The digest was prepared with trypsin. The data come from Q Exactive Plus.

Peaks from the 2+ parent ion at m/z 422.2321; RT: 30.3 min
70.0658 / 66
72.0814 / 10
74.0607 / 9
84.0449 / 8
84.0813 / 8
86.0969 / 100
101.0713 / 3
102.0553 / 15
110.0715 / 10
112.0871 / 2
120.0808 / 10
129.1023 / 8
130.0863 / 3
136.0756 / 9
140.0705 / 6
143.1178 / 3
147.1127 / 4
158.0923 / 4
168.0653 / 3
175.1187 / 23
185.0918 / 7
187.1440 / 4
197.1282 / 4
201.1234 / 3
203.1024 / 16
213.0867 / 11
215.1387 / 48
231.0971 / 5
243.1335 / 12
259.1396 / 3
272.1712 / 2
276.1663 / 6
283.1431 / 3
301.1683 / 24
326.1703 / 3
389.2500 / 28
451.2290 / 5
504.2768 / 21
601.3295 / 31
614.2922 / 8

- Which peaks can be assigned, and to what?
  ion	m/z
imm. L/I	86.0969
imm. P	70.0658
a2	215.1387
y5	601.3295
y3	389.2500
y5++	301.1683
y1	175.1187
y4	504.2768
imm. E	102.0553
b2	243.1335
int(PD)	213.0867
imm. T	74.0607
imm. E-H2O	84.0449
int(PD-CO)	185.0918
y2	276.1663
y1-NH3	158.0923
y2-NH3	259.1396
int(PDL)	326.1703
imm. R-NH3	112.0871

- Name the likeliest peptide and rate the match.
    LEPDLTR [0.99]

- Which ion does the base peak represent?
  You are looking at imm. L/I at m/z 86.0969, which corresponds to the immonium ion of leucine or isoleucine.

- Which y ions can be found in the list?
  y1, y2, y3, y4 and y5.

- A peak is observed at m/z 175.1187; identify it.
  That's y1 at m/z 175.1187, in other words the last residue (R), charge 1+.